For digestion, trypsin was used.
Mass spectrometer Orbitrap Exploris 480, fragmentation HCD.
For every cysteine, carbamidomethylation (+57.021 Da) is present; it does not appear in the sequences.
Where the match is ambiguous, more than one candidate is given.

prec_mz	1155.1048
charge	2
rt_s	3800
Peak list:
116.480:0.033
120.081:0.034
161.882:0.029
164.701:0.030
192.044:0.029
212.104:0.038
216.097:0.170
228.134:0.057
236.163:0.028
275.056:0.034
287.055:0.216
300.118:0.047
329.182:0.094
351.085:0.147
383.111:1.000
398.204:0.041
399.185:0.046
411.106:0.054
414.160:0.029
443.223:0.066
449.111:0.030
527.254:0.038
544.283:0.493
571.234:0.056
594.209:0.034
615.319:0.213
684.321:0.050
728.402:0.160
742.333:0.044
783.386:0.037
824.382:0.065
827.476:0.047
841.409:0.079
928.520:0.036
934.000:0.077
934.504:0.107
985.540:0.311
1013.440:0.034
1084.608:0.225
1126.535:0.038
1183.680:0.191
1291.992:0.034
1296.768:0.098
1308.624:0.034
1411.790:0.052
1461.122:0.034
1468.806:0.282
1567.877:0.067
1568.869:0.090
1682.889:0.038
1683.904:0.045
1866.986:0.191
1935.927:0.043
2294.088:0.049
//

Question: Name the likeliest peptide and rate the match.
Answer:
- TNLNPSDVGDIVVGTVLAPGSQR (very strong, 99%)

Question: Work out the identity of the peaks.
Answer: 544.283 -> y5 | 615.319 -> y6 | 728.402 -> y7 | 827.476 -> y8 | 928.520 -> y9 | 985.540 -> y10 | 1084.608 -> y11 | 1183.680 -> y12 | 1296.768 -> y13 | 1411.790 -> y14 | 1468.806 -> y15 | 1567.877 -> y16 | 1682.889 -> y17 | 1866.986 -> y19 | 934.000 -> y19^2 | 216.097 -> b2 | 329.182 -> b3 | 443.223 -> b4 | 742.333 -> b7 | 841.409 -> b8 | 1013.440 -> b10 | 1126.535 -> b11 | 527.254 -> y5-NH3 | 824.382 -> b8-NH3 | 212.104 -> int NP | 228.134 -> int NL | 300.118 -> int PSD | 399.185 -> int PSDV | 414.160 -> int NPSD | 571.234 -> int PSDVGD | 934.504 -> y19^2 13C | 1568.869 -> y16 13C | 1683.904 -> y17 13C

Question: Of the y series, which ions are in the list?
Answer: y5, y6, y7, y8, y9, y10, y11, y12, y13, y14, y15, y16, y17 and y19.

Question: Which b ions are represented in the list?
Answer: b2, b3, b4, b7, b8, b10 and b11.

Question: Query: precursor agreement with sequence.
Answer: Calc. m/z 1155.1084, error -3.1 ppm.